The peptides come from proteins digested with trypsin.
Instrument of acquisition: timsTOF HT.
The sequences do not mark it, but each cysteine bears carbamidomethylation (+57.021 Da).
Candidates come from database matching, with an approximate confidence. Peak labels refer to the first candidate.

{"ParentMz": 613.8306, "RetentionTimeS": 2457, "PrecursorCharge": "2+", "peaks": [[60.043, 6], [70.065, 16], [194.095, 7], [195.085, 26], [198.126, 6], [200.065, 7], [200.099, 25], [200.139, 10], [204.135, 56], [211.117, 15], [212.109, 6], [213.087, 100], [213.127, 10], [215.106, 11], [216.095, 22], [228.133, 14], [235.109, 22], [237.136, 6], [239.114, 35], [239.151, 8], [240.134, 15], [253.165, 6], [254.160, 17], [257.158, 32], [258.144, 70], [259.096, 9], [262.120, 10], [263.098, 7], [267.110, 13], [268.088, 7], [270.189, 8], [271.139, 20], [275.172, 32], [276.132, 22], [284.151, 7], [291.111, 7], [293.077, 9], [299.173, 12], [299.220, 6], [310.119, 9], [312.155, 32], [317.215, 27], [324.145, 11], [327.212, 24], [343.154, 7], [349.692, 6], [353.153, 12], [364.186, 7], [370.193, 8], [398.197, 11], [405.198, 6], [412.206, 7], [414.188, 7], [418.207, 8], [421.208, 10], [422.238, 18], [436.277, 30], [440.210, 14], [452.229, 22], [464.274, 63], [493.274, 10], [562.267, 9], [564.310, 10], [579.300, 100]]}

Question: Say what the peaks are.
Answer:
204.135	y2
239.114	b2
317.215	y3
452.229	b4
70.065	imm P
211.117	a2
353.153	b3
324.145	b6-NH3++

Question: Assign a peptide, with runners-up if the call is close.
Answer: HTNVPDVFLGK (confidence 0.98)